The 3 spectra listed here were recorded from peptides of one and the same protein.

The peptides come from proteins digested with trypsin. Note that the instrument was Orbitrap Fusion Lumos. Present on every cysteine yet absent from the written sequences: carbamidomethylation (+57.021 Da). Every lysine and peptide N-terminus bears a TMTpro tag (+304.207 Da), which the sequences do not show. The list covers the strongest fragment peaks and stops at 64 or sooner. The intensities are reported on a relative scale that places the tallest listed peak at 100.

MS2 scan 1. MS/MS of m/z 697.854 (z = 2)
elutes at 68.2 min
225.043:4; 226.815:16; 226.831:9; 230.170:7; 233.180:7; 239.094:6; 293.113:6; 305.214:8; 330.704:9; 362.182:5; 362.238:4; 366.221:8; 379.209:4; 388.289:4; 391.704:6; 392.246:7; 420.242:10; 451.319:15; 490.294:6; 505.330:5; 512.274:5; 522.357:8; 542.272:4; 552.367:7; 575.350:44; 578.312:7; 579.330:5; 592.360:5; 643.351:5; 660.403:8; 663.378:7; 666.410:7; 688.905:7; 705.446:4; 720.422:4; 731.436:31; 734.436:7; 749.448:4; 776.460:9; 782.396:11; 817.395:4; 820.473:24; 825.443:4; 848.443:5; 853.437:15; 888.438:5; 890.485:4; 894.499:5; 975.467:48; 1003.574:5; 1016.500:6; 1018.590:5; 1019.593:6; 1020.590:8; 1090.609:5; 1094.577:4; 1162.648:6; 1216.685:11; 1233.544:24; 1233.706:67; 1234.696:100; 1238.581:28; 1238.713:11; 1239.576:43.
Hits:
1. DSAFGAYFGR: firm, 99%
Fragment assignments: 379.209 y3, 542.272 y4, 817.395 y7, 888.438 y8, 975.467 y9, 420.242 b1, 578.312 b3, 782.396 b5, 853.437 b6, 1016.500 b7, 362.182 y3-NH3, 392.246 a1, 825.443 a6, 305.214 intact tag

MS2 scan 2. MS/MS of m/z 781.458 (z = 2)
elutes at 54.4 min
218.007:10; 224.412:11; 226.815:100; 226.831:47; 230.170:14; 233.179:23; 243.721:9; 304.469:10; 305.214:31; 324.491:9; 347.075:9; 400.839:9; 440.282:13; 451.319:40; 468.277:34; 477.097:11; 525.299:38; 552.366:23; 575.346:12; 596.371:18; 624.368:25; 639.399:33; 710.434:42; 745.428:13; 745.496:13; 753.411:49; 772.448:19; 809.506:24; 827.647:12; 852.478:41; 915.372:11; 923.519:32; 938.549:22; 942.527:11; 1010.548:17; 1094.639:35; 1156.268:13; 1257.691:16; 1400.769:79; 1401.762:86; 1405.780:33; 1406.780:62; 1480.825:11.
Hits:
1. YGVEVASTK: firm, 99%
Fragment assignments: 451.319 y1, 552.366 y2, 639.399 y3, 710.434 y4, 809.506 y5, 938.549 y6, 1094.639 y8, 468.277 b1, 525.299 b2, 624.368 b3, 753.411 b4, 852.478 b5, 923.519 b6, 1010.548 b7, 440.282 a1, 596.371 a3, 772.448 precursor-H2O++, 305.214 intact tag

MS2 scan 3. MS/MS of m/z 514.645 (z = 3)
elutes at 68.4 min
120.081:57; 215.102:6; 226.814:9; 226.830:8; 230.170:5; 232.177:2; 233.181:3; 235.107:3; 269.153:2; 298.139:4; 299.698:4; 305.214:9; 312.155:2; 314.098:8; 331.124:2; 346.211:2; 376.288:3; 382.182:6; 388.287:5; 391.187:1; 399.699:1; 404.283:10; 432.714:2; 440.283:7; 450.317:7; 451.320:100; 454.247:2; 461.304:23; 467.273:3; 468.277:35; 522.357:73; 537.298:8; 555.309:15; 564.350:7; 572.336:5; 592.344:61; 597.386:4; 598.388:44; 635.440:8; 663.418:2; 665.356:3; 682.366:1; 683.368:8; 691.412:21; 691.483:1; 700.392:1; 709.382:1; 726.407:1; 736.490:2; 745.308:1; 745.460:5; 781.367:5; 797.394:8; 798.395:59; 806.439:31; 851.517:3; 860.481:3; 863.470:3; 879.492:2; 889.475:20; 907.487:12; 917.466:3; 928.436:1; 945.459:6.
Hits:
1. VGMVN[Deamidated]TLAK: firm, 99%
Fragment assignments: 451.320 y1, 522.357 y2, 635.440 y3, 736.490 y4, 851.517 y5, 404.283 b1, 461.304 b2, 592.344 b3, 691.412 b4, 806.439 b5, 907.487 b6, 889.475 b6-H2O, 376.288 a1, 564.350 a3, 663.418 a4, 879.492 a6, 215.102 internal VN[Deamidated], 305.214 intact tag

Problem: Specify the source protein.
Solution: Major outer membrane protein (Bd0427, Q6MQN4).

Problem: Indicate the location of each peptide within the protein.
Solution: DSAFGAYFGR (79-88), VGMVNTLAK (234-242), YGVEVASTK (250-258).

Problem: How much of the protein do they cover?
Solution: The protein has 353 residues and they cover 28 of them (8%).